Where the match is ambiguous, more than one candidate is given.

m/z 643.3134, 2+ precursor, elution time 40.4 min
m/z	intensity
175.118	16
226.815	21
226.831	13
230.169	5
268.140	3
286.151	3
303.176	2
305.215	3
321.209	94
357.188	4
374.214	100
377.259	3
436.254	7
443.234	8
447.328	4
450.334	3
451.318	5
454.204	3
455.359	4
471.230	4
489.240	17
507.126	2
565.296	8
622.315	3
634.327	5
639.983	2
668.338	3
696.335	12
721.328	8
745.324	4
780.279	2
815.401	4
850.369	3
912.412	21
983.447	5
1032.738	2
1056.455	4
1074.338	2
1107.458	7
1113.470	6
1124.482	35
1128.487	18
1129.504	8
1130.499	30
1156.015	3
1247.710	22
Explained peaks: 175.12: y1 +R | 303.18: y2 +Q | 374.21: y3 +A | 489.24: y4 +N[Deamidated] | 721.33: y6 +MT | 850.37: y7 +E | 436.25: b1 +[TMTpro]-M | 565.30: b2 +E | 696.34: b3 +M | 912.41: b5 +TN[Deamidated] | 983.45: b6 +A | 286.15: y2-NH3 | 357.19: y3-NH3 | 471.23: y4-H2O | 668.34: a3 | 305.22: tag ion
Peptide matches: {"[TMTpro]-MEMTN[Deamidated]AQR": "99%"}
PTMs: a TMTpro tag on the N-terminus and deamidation on N5
Theoretical neutral mass: 1284.6127 Da
Explained intensity: 40%
Precursor neutral mass: 1284.612 Da

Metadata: Enzymatic digestion was performed using trypsin. Note that the instrument was Orbitrap Fusion Lumos.